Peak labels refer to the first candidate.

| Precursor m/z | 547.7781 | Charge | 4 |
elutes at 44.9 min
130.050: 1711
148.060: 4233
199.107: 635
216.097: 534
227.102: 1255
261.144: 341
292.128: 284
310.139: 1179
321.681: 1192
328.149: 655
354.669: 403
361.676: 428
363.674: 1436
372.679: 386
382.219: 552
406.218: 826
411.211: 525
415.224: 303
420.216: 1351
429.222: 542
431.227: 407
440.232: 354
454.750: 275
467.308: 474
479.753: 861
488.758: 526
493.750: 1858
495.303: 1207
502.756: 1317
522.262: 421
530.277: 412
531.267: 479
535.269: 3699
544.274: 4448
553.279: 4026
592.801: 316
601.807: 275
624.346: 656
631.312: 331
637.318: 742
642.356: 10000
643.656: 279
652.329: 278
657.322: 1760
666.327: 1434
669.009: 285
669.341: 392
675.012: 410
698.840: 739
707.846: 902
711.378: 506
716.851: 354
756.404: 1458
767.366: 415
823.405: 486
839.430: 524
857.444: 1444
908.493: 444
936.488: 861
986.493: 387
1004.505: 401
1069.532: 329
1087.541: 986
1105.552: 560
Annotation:
m/z 148.060: y(1)
m/z 261.144: y(2)
m/z 642.356: y(6)
m/z 321.681: y(6)++
m/z 756.404: y(7)
m/z 986.493: y(9)
m/z 493.750: y(9)++
m/z 592.801: y(11)++
m/z 227.102: b(2)
m/z 657.322: b(5)
m/z 372.679: b(6)++
m/z 857.444: b(7)
m/z 429.222: b(7)++
m/z 1004.505: b(8)
m/z 502.756: b(8)++
m/z 1105.552: b(9)
m/z 553.279: b(9)++
m/z 601.807: b(10)++
m/z 666.327: b(11)++
m/z 716.851: b(12)++
m/z 130.050: y(1)-H2O
m/z 624.346: y(6)-H2O
m/z 363.674: b(6)-H2O++
m/z 839.430: b(7)-H2O
m/z 420.216: b(7)-H2O++
m/z 1087.541: b(9)-H2O
m/z 544.274: b(9)-H2O++
m/z 707.846: b(12)-H2O++
m/z 199.107: a(2)
m/z 216.097: int TN
m/z 310.139: int TPE-H2O
m/z 328.149: int TPE
m/z 382.219: int PRAG
m/z 431.227: int HRH
m/z 495.303: int PRAGL
Leading candidate: EPHRHSIFTPETNPRAGLE
Chance of being right: 95%
Modified residues: none; Backbone bonds with an ion: 12 of 18; Protein: Plasminogen (PLG, P00747); Species: Homo sapiens

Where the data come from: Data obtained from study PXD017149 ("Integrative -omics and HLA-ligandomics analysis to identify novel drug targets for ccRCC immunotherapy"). Material from Homo sapiens was analysed. HLA ligandomics of clear cell renal cell carcinoma tumors, paired non-tumor kidney tissue and benign tissues was used to find tumor-exclusive HLA-presented peptides. These were intersected with ccRCC-enriched pathway genes from transcriptomics to propose immunotherapy targets. HLA class I (W6/32) and class II (Tü39, L243) peptide complexes immunoaffinity purified from tissue; peptides analysed by reversed-phase nanoLC-MS/MS on LTQ Orbitrap, five technical replicates per sample; Proteome Discoverer search, unspecific cleavage, 5% FDR. The peptides went into the measurement without being digested by a protease. Setup: LTQ Orbitrap, HCD.